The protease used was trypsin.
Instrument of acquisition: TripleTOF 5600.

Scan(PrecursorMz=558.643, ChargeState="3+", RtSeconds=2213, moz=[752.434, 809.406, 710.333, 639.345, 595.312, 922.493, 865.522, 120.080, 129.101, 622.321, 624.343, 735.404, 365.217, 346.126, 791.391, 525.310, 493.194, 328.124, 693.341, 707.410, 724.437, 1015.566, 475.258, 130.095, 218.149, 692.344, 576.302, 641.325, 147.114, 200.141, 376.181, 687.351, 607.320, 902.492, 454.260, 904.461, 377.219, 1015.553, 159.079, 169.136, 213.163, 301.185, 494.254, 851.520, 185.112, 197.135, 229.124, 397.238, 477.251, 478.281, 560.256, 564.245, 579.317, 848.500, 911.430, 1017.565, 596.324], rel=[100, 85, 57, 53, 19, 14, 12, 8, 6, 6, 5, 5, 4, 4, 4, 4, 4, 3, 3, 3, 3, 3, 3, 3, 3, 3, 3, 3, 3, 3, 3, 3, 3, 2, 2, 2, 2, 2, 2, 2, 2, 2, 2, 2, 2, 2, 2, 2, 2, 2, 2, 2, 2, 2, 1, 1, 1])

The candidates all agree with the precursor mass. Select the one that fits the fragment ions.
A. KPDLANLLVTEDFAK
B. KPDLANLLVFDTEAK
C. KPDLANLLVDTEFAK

Answer: C, KPDLANLLVDTEFAK.

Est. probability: 99%
Annotated peaks: 752.434 = b7+, 809.406 = y7+, 710.333 = y6+, 639.345 = b6+, 595.312 = y5+, 922.493 = y8+, 865.522 = b8+, 120.080 = F immonium, 129.101 = y1-H2O+, 622.321 = b6-NH3+, 735.404 = b7-NH3+, 365.217 = y3+, 346.126 = internal-DTE, 791.391 = y7-H2O+, 525.310 = b5+, 493.194 = internal-DTEF, 724.437 = a7+, 218.149 = y2+, 147.114 = y1+, 200.141 = y2-H2O+, 454.260 = b4+, 904.461 = y8-H2O+, 213.163 = internal-LV, 494.254 = y4+, 848.500 = b8-NH3+, 1017.565 = y9-H2O+